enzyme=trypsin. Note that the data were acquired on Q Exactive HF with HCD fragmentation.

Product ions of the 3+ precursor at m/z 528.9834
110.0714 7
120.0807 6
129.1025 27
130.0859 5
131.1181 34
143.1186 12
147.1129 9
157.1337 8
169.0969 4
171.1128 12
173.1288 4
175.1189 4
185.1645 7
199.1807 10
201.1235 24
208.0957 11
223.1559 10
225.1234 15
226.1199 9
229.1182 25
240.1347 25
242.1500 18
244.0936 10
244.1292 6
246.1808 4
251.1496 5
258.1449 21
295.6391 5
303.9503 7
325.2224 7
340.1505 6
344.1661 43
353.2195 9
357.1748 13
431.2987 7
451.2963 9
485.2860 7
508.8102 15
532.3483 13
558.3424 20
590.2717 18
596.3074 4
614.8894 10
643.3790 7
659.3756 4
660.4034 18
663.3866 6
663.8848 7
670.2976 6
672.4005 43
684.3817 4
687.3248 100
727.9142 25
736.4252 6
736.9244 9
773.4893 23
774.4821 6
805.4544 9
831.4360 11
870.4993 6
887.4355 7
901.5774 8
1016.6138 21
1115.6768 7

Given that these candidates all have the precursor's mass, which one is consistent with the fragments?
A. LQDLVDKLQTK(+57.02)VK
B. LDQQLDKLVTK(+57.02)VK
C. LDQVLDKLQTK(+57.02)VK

A - LQDLVDKLQTK(+57.02)VK. Totals of matched b and y ions: 17 for A, 8 for B and 14 for C.

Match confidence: 90%
Ion assignments: y1-H2O at 129.1025; y1-NH3 at 130.0859; y1 at 147.1129; b2-NH3 at 225.1234; b2 at 242.1500; y2 at 246.1808; b3-NH3 at 340.1505; b3 at 357.1748; y3 at 431.2987; y7++ at 451.2963; y8++ at 508.8102; y4 at 532.3483; y9++ at 558.3424; y10++ at 614.8894; y5-NH3 at 643.3790; y5 at 660.4034; y11-H2O++ at 663.3866; y11-NH3++ at 663.8848; y11++ at 672.4005; y12-NH3++ at 727.9142; y12++ at 736.4252; y12++ isotope at 736.9244; y6 at 773.4893; y7 at 901.5774; y8 at 1016.6138; y9 at 1115.6768